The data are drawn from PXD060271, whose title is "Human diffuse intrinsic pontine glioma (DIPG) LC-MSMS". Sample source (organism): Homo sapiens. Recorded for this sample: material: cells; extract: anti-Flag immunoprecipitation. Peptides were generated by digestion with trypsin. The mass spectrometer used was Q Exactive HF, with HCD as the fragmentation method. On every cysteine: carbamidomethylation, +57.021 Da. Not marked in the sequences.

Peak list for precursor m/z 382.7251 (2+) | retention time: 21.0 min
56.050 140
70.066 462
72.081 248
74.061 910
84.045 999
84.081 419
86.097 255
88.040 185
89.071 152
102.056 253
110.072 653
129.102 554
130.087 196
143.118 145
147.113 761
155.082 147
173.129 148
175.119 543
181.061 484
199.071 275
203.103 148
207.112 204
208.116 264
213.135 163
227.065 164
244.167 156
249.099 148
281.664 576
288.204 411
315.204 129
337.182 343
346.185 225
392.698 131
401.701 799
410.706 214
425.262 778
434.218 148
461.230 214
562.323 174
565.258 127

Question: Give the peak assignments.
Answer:
70.066  P immonium
84.045  Q-NH3 immonium
84.081  K-NH3 immonium
86.097  L/I immonium
110.072  H immonium
129.102  y1-H2O
130.087  y1-NH3
147.113  y1
244.167  y2
315.204  y3

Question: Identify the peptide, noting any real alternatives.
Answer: AQHIAPK
Assignment confidence: 85%

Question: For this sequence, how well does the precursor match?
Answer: The m/z should be 382.7243 in theory, so the error is +2.1 ppm.

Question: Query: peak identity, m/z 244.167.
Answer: m/z 244.167 is assigned as y2, that is, the last 2 residues (PK), charge 1+.